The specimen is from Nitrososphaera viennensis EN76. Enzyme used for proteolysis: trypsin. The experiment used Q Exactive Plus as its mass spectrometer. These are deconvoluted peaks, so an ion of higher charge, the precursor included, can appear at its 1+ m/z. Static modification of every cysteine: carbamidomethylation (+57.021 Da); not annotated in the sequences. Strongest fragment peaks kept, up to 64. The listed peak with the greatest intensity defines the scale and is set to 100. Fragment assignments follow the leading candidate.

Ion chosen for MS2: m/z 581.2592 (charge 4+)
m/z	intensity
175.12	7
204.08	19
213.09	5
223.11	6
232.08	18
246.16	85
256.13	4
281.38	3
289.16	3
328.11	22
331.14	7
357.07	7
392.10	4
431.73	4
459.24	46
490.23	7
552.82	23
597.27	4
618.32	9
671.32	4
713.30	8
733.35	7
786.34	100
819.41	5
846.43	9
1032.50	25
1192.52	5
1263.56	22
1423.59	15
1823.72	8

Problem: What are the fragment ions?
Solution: 175.12 is y1, 204.08 is internal CA-CO, 213.09 is internal PD, 232.08 is internal CA, 246.16 is y2, 328.11 is internal PDD, 331.14 is internal CGL, 392.10 is internal CAC, 459.24 is b4, 490.23 is y4, 618.32 is y5, 671.32 is b6, 733.35 is y6, 786.34 is b7, 846.43 is y7, 1032.50 is y9, 1192.52 is y10, 1263.56 is y11, 1423.59 is y12

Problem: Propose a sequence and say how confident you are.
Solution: KCGLPDDLCACGELDKEDAR 99%

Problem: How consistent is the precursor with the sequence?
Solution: The deviation from the calculated m/z of 581.2594 is -0.4 ppm.